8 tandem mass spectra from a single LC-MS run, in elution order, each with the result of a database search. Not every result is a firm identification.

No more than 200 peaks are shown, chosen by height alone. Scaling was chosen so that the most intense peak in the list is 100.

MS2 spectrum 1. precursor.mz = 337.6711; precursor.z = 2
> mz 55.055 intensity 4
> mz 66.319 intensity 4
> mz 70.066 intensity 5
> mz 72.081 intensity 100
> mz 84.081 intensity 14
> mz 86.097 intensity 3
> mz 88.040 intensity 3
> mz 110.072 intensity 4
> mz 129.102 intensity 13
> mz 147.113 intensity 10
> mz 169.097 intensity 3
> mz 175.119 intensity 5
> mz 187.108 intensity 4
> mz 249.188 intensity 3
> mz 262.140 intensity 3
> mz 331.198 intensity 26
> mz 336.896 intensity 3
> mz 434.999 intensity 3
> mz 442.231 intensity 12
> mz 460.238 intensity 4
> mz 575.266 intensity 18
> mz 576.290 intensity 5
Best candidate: no peptide assigned
Measured neutral mass: 673.328 Da

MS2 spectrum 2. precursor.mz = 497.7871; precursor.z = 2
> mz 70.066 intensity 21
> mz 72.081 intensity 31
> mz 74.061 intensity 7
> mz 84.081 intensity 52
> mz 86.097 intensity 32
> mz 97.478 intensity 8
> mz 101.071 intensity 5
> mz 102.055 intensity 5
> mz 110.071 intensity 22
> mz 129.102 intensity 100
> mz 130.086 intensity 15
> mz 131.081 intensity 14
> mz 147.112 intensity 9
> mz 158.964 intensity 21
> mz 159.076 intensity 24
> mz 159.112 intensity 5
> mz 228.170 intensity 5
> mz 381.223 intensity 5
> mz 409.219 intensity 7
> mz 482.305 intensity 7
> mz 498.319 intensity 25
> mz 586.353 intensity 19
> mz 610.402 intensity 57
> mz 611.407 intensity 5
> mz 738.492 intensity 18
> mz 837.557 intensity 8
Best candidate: no reliable match
Measured neutral mass: 993.560 Da

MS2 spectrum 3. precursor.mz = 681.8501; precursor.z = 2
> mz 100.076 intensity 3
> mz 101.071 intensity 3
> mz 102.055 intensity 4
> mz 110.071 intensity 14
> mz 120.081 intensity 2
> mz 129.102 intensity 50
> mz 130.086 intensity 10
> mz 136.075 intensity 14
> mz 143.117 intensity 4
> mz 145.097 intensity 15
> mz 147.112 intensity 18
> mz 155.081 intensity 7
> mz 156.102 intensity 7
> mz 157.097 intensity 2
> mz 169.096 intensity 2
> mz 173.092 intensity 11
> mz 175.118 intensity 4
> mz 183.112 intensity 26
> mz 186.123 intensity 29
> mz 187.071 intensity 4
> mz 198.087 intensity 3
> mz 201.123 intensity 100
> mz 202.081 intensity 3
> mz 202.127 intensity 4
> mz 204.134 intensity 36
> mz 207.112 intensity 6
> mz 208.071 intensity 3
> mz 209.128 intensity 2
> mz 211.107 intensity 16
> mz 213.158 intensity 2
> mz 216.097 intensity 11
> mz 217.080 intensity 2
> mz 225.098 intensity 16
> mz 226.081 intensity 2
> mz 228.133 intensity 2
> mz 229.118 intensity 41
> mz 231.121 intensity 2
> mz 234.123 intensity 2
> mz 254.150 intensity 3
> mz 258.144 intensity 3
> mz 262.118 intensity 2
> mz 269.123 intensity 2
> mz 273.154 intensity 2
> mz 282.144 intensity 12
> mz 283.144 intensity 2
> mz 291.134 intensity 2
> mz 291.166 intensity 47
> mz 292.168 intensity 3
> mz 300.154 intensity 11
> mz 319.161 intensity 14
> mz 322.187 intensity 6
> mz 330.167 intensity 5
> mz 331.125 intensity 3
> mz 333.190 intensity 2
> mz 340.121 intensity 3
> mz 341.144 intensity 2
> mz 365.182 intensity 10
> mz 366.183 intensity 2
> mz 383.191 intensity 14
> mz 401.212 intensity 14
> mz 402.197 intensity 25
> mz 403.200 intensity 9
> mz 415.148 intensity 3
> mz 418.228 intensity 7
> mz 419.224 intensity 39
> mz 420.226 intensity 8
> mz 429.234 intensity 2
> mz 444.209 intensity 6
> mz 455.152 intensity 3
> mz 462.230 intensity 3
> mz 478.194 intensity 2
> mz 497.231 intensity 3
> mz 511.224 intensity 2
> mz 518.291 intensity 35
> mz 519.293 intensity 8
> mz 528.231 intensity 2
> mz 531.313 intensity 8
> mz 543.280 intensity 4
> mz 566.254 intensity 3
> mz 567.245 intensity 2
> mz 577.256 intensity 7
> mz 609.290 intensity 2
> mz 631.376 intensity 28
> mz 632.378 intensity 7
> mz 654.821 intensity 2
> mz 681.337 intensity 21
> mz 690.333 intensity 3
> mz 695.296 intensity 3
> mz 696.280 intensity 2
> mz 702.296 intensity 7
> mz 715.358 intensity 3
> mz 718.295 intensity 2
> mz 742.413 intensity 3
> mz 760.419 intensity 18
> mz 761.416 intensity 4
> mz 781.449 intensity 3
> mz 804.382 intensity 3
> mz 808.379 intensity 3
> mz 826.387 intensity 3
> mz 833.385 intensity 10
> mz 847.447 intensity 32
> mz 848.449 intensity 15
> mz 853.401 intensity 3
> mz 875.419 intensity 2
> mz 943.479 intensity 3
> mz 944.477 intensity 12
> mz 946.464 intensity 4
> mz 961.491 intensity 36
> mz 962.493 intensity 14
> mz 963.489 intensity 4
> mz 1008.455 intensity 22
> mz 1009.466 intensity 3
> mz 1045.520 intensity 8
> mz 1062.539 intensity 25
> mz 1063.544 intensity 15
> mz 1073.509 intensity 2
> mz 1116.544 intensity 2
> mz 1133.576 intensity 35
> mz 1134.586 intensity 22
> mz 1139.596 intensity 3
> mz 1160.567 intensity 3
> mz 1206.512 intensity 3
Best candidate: no peptide assigned
Measured neutral mass: 1361.686 Da

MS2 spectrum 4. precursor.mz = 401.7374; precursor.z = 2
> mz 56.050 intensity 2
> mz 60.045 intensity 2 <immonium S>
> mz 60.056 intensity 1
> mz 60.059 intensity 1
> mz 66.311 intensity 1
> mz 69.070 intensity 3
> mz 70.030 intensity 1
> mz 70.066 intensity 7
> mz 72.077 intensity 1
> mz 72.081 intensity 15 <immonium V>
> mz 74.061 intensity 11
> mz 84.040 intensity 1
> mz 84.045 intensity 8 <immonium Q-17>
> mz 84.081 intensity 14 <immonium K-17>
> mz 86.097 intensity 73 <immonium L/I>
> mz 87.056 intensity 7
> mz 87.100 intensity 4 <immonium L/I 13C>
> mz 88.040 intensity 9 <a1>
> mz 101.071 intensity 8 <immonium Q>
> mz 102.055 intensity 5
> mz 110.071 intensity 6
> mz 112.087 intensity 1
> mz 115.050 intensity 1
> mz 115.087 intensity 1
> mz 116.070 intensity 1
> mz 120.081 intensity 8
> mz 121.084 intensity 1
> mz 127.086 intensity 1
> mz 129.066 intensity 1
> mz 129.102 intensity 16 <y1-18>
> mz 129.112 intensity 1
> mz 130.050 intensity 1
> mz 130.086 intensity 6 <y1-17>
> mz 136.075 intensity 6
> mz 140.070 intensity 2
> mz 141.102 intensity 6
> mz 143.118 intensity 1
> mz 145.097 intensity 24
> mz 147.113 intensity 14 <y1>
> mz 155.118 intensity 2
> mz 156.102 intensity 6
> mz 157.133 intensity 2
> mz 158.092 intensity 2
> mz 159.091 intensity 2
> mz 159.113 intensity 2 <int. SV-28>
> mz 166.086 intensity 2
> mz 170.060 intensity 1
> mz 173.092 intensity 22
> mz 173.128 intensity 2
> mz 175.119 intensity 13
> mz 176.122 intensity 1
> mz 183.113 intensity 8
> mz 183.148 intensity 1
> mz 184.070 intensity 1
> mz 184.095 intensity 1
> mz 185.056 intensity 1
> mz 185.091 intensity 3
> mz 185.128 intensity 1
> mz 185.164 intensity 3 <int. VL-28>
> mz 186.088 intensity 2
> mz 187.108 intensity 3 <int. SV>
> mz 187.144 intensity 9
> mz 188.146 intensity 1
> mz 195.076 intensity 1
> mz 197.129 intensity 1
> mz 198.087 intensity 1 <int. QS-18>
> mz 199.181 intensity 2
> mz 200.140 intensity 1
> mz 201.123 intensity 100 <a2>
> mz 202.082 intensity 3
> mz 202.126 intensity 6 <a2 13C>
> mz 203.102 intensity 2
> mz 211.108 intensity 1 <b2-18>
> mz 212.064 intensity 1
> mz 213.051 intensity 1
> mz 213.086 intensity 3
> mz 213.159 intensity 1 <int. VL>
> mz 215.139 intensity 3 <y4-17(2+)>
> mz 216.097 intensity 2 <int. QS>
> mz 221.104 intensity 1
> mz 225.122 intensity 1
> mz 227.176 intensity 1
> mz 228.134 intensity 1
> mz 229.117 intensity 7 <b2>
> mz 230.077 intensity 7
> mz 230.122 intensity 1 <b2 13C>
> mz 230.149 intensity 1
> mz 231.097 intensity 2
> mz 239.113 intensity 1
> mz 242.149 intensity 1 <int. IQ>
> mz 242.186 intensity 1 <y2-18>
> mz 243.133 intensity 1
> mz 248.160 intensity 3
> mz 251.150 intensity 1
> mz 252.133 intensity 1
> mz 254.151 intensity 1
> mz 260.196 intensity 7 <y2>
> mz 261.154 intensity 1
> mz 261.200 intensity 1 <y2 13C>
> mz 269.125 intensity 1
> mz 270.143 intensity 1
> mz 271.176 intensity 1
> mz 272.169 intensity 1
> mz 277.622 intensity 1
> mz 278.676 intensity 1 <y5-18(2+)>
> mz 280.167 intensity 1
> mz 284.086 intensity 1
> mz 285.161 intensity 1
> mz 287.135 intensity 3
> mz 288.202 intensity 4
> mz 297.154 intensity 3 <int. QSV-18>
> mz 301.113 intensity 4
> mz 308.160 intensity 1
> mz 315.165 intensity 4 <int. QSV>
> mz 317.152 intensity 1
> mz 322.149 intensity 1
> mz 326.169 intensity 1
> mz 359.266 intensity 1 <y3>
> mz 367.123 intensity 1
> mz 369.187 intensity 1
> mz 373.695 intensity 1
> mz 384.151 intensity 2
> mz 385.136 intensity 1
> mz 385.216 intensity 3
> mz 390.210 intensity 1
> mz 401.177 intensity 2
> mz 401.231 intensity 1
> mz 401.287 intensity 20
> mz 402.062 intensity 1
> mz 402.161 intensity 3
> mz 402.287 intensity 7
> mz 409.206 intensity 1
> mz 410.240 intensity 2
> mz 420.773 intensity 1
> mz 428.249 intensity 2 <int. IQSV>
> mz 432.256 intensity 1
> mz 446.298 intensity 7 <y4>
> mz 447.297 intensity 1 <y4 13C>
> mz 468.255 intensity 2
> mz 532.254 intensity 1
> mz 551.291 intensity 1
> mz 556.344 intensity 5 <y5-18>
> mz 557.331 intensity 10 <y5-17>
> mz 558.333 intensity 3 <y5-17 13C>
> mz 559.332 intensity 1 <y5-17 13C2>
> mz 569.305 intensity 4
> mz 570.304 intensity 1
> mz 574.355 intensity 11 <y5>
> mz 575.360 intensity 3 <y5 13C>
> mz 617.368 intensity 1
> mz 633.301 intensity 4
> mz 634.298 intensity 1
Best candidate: DIQSVLK, 0.85
Matched intensity: 56%
Cleavages seen: 5 of 6
Measured neutral mass: 801.460 Da
Residues the ladder does not order: D1-I2

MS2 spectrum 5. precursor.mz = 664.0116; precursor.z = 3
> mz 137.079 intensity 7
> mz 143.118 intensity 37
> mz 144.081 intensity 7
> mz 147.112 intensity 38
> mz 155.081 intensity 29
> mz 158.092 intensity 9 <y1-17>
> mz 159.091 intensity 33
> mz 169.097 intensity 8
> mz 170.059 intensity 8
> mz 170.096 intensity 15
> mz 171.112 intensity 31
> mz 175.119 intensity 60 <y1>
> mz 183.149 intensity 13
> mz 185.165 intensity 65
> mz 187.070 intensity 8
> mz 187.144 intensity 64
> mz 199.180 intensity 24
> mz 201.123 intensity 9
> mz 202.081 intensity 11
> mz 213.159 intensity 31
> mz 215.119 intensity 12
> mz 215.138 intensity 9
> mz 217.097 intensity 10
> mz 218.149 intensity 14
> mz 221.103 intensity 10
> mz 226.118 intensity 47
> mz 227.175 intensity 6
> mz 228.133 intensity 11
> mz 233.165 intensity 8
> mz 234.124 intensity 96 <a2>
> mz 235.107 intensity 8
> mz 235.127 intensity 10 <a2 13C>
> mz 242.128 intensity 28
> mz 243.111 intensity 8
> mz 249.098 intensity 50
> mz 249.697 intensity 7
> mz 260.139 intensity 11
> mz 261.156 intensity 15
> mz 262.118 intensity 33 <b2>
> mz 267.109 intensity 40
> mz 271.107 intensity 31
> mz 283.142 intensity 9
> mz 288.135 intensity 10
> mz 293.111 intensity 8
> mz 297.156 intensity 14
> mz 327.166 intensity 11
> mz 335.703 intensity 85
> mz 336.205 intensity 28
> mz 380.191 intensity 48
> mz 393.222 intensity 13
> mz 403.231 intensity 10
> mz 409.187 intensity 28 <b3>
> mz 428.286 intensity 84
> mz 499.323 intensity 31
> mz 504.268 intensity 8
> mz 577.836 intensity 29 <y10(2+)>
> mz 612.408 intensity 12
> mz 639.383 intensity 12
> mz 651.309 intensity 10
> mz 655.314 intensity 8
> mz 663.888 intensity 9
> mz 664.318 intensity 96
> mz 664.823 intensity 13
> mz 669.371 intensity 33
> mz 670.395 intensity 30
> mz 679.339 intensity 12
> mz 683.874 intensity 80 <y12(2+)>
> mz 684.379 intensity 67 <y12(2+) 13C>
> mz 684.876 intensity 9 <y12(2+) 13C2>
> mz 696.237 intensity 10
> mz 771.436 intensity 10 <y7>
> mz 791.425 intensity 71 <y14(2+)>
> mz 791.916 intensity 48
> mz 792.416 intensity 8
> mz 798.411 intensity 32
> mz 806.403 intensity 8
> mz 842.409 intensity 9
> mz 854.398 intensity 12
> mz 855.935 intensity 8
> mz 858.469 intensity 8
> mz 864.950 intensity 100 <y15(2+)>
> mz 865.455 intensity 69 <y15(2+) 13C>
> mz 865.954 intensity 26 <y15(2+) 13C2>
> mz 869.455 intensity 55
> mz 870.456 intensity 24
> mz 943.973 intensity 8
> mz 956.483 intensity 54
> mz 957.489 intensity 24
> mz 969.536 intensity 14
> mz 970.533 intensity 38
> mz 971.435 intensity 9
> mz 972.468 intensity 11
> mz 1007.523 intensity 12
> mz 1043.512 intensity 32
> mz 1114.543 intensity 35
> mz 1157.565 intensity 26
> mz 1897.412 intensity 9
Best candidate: NFFSQPDINRPTISTPR, 0.80
Measured neutral mass: 1989.013 Da

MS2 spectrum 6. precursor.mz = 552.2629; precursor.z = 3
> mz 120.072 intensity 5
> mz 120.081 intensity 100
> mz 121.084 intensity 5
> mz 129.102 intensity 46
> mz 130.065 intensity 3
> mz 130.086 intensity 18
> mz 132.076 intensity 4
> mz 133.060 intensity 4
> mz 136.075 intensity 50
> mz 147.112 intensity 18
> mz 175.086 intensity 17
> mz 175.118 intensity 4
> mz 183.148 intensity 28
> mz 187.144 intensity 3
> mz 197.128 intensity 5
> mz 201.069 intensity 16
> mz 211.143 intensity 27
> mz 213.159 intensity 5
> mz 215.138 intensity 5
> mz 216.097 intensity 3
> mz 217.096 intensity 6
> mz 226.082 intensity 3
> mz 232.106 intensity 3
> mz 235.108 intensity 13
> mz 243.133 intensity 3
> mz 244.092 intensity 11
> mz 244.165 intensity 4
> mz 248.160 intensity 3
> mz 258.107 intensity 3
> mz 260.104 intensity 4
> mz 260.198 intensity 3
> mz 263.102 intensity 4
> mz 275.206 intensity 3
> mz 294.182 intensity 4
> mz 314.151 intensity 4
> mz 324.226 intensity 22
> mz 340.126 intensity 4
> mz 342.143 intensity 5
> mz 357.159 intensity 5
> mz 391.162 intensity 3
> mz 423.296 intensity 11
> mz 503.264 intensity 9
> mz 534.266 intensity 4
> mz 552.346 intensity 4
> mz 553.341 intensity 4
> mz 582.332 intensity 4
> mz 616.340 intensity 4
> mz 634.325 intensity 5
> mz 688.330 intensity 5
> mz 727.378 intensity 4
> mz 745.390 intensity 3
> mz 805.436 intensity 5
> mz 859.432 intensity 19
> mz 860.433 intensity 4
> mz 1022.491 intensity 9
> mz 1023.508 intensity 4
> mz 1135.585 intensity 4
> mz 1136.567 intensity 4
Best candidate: not identified
Measured neutral mass: 1653.767 Da

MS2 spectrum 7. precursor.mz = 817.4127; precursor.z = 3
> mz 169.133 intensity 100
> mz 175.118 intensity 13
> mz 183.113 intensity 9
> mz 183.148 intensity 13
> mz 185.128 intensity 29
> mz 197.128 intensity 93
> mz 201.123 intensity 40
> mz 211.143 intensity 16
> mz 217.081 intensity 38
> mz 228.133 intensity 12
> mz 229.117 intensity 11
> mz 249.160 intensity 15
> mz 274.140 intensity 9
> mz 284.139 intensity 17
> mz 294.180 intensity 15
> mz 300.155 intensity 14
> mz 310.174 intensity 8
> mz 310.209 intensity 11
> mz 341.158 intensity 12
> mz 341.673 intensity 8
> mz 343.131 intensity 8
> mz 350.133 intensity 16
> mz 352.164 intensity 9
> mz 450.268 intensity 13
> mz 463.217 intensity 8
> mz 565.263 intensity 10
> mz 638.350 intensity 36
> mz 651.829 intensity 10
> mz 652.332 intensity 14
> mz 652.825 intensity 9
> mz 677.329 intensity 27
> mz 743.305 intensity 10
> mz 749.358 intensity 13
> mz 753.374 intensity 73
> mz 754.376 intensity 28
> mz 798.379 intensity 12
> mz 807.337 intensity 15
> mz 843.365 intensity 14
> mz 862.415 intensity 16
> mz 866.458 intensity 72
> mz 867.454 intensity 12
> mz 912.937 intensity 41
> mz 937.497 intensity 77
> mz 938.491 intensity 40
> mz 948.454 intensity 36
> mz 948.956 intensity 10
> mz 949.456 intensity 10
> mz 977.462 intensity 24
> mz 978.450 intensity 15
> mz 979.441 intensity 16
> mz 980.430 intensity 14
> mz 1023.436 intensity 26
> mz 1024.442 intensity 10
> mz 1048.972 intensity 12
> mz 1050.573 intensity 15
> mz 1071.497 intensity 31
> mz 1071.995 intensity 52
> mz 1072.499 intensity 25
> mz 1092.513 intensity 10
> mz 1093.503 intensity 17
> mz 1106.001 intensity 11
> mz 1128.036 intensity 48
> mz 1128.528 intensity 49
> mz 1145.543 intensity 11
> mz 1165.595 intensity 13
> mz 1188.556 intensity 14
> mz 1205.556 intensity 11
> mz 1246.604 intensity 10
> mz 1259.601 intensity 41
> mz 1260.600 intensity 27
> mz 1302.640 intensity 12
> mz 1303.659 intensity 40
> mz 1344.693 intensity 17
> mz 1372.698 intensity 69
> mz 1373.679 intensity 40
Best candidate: not identified
Measured neutral mass: 2449.216 Da

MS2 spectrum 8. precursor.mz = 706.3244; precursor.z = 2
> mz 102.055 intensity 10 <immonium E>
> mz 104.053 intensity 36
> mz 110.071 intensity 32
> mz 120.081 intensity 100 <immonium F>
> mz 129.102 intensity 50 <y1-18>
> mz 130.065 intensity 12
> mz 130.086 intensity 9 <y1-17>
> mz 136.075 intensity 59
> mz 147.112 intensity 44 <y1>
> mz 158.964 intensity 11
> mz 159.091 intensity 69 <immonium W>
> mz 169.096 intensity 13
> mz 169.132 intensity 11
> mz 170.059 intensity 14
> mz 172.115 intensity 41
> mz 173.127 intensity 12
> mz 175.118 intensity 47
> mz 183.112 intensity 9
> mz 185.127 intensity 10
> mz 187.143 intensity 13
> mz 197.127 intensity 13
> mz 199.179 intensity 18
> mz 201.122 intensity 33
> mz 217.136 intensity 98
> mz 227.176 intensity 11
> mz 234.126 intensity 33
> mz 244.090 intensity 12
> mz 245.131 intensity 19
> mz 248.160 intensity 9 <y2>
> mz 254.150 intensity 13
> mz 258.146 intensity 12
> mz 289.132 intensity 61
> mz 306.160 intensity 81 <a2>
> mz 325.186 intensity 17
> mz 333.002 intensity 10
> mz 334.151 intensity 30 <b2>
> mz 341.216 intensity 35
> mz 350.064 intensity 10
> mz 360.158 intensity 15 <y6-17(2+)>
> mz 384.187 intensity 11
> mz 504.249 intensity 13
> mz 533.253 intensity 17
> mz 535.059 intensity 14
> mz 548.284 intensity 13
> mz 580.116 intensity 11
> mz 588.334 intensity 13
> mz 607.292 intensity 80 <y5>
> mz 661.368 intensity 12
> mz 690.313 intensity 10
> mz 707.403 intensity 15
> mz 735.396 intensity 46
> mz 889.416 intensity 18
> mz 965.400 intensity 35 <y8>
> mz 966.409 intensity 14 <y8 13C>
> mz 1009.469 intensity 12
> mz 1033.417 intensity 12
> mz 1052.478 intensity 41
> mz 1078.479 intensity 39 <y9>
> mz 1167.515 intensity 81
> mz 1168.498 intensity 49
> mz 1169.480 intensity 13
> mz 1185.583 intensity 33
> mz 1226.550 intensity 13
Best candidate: WFLDNEPLC(mmts)TK, 0.80
Measured neutral mass: 1410.634 Da

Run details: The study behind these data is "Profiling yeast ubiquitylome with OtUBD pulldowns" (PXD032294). Organism: Saccharomyces cerevisiae. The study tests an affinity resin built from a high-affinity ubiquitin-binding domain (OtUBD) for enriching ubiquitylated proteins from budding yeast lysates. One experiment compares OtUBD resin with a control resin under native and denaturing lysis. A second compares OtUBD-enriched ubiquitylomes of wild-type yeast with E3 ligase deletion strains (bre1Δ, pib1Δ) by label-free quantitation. Experimental condition: material: whole cell lysate, affinity pulldown eluate; medium: YPD; time: mid-exponential phase. The digesting enzyme was trypsin. Tandem mass spectra were obtained on Q Exactive.